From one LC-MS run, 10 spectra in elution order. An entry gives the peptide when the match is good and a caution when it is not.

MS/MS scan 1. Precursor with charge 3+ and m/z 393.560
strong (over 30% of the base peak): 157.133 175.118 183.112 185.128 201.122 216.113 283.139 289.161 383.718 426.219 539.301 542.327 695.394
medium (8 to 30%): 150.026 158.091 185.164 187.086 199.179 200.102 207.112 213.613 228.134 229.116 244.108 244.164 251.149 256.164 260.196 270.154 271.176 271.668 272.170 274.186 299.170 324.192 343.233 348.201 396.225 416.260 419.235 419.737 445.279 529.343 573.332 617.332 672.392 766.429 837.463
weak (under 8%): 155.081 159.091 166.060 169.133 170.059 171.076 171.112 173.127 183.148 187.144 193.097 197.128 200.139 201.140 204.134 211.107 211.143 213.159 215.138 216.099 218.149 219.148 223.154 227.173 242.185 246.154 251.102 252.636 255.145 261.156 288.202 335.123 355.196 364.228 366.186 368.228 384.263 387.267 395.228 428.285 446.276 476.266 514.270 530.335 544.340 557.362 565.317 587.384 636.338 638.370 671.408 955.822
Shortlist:
- VVPWVGQHVR at M+2 (confidence 0.80)
- something unlisted (confidence 0.20)
Peak identities:
y1-NH3: 158.091
imm. W: 159.091
y1: 175.118
y4(2+): 270.154
y2: 274.186
y6(2+): 348.201
y4: 539.301
b6: 638.370
y6: 695.394
b7: 766.429

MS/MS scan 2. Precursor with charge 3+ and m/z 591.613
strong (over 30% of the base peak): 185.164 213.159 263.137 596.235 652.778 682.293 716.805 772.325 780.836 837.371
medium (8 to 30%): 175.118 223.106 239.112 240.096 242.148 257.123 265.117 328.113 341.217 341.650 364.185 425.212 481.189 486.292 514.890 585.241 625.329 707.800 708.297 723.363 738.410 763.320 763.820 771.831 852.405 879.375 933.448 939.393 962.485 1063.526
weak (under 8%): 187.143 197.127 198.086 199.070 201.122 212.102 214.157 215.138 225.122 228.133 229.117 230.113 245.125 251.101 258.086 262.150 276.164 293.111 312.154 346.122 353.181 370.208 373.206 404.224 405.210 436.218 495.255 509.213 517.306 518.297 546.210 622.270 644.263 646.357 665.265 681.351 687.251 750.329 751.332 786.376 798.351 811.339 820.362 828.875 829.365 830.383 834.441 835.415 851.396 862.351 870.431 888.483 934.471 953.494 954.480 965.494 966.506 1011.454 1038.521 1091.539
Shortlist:
- VLQQLTEQEPC[Carbamidomethyl]YSR, carrying a sodium ion in place of a proton (+21.982 Da) at an undetermined site (confidence 0.90)
Peak identities:
y1: 175.118
a2: 185.164
LT-CO internal: 187.143
LT-H2O internal: 197.127
b2: 213.159
LT internal: 215.138
YS-CO internal: 223.106
LQ internal: 242.148
y2-NH3: 245.125
YS internal: 251.101
QQ internal: 257.123
y2: 262.150
b3: 341.217
y5(2+): 341.650
LQQ internal: 370.208
y3: 425.212
y4: 585.241
y9(2+): 596.235
y10-NH3(2+): 644.263
y10(2+): 652.778
y5-NH3: 665.265
y5: 682.293
y11-H2O(2+): 707.800
y11-NH3(2+): 708.297
y11(2+): 716.805
y12-H2O(2+): 771.831
y12-NH3(2+): 772.325
y12(2+): 780.836
y6: 811.339
y13(2+): 837.371
y7: 939.393
b8: 962.485

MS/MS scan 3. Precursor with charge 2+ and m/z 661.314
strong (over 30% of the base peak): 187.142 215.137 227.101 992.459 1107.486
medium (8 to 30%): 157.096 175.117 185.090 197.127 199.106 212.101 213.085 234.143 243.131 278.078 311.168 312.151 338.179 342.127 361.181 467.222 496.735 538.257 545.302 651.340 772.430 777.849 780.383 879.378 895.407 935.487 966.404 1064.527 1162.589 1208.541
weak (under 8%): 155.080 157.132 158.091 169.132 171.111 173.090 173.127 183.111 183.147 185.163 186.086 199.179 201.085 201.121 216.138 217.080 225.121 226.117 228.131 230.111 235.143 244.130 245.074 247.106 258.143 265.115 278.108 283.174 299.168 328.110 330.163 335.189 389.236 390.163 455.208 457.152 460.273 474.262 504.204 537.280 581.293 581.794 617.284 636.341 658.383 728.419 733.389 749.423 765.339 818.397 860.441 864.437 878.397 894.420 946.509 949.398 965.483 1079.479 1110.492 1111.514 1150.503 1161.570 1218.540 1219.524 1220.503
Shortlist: unknown

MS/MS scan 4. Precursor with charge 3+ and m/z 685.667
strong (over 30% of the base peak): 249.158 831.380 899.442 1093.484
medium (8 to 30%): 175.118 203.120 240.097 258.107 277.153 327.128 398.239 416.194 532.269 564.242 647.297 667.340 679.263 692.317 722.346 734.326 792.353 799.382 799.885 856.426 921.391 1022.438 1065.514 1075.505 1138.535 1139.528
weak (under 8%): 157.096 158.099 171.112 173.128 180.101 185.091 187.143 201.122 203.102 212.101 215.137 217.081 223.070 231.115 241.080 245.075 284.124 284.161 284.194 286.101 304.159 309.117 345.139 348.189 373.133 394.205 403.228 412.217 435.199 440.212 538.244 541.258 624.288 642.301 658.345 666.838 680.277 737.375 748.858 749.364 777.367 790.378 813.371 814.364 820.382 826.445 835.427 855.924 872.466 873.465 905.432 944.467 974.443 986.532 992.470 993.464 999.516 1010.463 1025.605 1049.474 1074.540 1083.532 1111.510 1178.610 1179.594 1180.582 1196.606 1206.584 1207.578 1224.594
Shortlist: none found

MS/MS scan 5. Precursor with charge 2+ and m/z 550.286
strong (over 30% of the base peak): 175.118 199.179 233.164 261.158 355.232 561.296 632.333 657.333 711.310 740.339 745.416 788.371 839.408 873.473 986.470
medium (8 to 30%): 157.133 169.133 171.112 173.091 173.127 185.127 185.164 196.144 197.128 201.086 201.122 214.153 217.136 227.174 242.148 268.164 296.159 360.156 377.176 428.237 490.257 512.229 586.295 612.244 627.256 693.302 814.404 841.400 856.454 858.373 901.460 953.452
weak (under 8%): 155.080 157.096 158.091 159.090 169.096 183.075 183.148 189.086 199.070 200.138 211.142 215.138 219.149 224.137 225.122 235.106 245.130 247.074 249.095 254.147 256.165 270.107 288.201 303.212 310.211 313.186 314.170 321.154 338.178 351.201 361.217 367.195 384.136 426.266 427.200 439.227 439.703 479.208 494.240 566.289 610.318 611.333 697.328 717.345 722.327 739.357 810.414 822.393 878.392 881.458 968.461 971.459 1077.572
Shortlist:
- IFVIDEVDK and a sodium ion in place of a proton (+21.982 Da), position not fixed by the fragments (confidence 0.90)
Peak identities:
a2: 233.164
b2: 261.158
VID[Cation:Na]E internal: 479.208
b5: 610.318
y5: 627.256
y6-H2O: 722.327
b6: 739.357
y6: 740.339
y7: 839.408
b8: 953.452
y8-H2O: 968.461
y8: 986.470

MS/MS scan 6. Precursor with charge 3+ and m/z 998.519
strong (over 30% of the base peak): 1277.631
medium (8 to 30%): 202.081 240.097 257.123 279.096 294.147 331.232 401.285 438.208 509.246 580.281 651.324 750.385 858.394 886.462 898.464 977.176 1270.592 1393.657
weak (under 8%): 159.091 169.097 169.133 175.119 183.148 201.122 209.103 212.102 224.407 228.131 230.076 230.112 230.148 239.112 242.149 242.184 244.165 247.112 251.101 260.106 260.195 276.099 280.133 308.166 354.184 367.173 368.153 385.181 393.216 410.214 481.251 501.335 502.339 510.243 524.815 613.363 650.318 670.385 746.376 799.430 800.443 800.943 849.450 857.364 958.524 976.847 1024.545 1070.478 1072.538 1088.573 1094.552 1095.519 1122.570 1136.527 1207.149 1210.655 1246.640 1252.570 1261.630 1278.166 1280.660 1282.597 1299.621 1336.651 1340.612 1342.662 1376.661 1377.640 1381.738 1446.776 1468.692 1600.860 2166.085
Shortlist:
- SNVHAAAVVGDTVGDPLKDTSGPALNIVM[Oxidation]K at M+1 (confidence 0.90)
Monoisotopic mass: 2991.5335 Da
Matched intensity: 35%
Bonds covered: 14 of 29
Peak identities:
b2: 202.081
y2-CH4SO: 230.148
AAV internal: 242.149
y2: 294.147
y3: 393.216
a4: 410.214
b4: 438.208
a5: 481.251
b5: 509.246
b6: 580.281
b7: 651.324
b8: 750.385
y15(2+): 800.443
y15(2+) isotope: 800.943
b9: 849.450
y17(2+): 886.462
y9: 958.524
precursor-CH4SO(3+): 976.847
precursor-CH4SO(3+) isotope: 977.176
y21(2+): 1072.538
a12: 1094.552
b12: 1122.570
y24(2+): 1207.149
y12: 1261.630
y26(2+): 1278.166
b15-NH3: 1376.661
b15: 1393.657

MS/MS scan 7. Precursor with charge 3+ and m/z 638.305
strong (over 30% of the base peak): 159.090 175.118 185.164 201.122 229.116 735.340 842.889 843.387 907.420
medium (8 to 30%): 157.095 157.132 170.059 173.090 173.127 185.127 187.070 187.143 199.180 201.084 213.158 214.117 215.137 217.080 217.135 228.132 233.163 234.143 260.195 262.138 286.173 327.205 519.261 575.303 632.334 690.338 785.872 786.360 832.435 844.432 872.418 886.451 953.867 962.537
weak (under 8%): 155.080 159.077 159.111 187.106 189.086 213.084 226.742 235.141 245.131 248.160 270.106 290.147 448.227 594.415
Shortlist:
- VENSLNEGLSLSEAWSR + a sodium ion in place of a proton (+21.982 Da) (site open) (confidence 0.90)
Peak identities:
EG-CO internal: 159.077
imm. W: 159.090
y1: 175.118
EG internal: 187.070
a2: 201.122
LN internal: 228.132
b2: 229.116
y3: 448.227
y4: 519.261
y14(2+): 785.872
b7: 786.360
y15(2+): 842.889
b8: 843.387
y16(2+): 907.420

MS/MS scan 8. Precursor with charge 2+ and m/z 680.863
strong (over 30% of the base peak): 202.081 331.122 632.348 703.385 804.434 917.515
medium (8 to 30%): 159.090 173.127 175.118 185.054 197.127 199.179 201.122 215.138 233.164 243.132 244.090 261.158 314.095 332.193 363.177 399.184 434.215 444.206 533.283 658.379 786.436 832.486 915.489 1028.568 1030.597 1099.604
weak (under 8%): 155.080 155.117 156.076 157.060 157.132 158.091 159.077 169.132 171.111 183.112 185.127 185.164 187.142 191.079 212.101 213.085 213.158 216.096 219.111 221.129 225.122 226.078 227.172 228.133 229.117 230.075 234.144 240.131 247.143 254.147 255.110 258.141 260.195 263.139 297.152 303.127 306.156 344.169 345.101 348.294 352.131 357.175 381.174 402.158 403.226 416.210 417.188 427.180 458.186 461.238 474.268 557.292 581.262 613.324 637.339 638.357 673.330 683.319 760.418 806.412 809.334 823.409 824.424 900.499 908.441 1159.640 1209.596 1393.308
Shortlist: not identified

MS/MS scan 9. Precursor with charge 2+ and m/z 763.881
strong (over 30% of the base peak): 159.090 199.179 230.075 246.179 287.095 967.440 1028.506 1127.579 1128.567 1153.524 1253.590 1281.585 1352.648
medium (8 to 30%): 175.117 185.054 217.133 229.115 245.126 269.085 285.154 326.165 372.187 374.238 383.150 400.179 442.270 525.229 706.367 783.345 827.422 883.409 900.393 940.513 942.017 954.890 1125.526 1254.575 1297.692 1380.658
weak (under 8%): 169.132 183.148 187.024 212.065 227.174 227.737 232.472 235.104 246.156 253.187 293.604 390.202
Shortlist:
- DNGLVGFELWQVK, carrying a sodium ion in place of a proton (+21.982 Da) at an undetermined site (confidence 0.90)
Peak identities:
imm. W: 159.090
b2-H2O: 212.065
b2: 230.075
y2: 246.179
b3-H2O: 269.085
NGL internal: 285.154
b3: 287.095
a4: 372.187
y3: 374.238
b4-NH3: 383.150
b4: 400.179
y12(2+): 706.367
b9: 967.440
y8: 1028.506
a10: 1125.526
y9: 1127.579
b10: 1153.524
a11: 1253.590
b11: 1281.585
y11: 1297.692
a12: 1352.648
b12: 1380.658

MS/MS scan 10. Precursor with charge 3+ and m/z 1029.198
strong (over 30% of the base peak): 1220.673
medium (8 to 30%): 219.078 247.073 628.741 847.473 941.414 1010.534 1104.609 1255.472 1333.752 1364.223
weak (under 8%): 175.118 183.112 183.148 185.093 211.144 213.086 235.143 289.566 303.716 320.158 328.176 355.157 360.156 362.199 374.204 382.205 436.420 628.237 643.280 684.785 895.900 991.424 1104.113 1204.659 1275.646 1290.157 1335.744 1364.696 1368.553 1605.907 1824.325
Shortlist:
- DMIFEQDPEQILSAILPLYFNGQILR, carrying a sodium ion in place of a proton (+21.982 Da) at an undetermined site (confidence 0.40)
- something unlisted (confidence 0.60)
Peak identities:
y1: 175.118
LP-CO internal: 183.148
LP internal: 211.144
DP internal: 213.086
a2: 219.078
b2: 247.073
b3: 360.156
PLY internal: 374.204
y7: 847.473
y8: 1010.534
y19(2+): 1104.113
y10: 1220.673
b10: 1255.472
y22(2+): 1290.157
y11: 1333.752
b11: 1368.553

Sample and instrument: Proteolysis: trypsin. For these measurements the instrument was Q Exactive and fragmentation was done by HCD.